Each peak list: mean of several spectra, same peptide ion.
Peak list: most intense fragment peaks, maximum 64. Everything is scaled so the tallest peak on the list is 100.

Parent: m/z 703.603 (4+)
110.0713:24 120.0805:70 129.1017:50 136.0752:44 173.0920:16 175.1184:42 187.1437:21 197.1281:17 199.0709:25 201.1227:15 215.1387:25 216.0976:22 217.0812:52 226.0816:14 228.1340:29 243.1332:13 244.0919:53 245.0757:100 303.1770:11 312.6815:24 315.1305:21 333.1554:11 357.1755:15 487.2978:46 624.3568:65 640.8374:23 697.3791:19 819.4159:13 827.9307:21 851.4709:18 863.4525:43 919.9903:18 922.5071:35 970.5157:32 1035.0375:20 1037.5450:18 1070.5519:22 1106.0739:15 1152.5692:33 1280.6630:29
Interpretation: NELN[Deamidated]EAAETLANFLKDDANIHAIQR [90%]; N[Deamidated]ELNEAAETLANFLKDDANIHAIQR [5%]
Same sequence; the site is what is uncertain.
PTMs: deamidation on N4; Chemical formula: C120H191N35O43; Calculated monoisotopic mass: 2810.3835 Da; Intensity explained: 81%; Protein match: Phosphoheptose isomerase (gmhA, P63224); Location: 8-32
Interpreted peaks (top candidate): 110.0713 immonium H | 120.0805 immonium F | 175.1184 y1 | 187.1437 int. TL-CO | 197.1281 int. TL-H2O | 215.1387 int. TL | 216.0976 a2 | 217.0812 int. N[Deamidated]E-CO | 226.0816 b2-H2O | 228.1340 int. NI | 243.1332 int. EL | 244.0919 b2 | 245.0757 int. N[Deamidated]E | 303.1770 y2 | 312.6815 y5 2+ | 333.1554 int. ANF | 357.1755 b3 | 487.2978 y4 | 624.3568 y5 | 640.8374 y11 2+ | 697.3791 y12 2+ | 819.4159 y14-NH3 2+ | 827.9307 y14 2+ | 863.4525 y15 2+ | 919.9903 y16 2+ | 970.5157 y17 2+ | 1035.0375 y18 2+ | 1037.5450 y9 | 1070.5519 y19 2+ | 1106.0739 y20 2+ | 1152.5692 y10 | 1280.6630 y11

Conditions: Biological source: Escherichia coli. Fragmentation was carried out by HCD.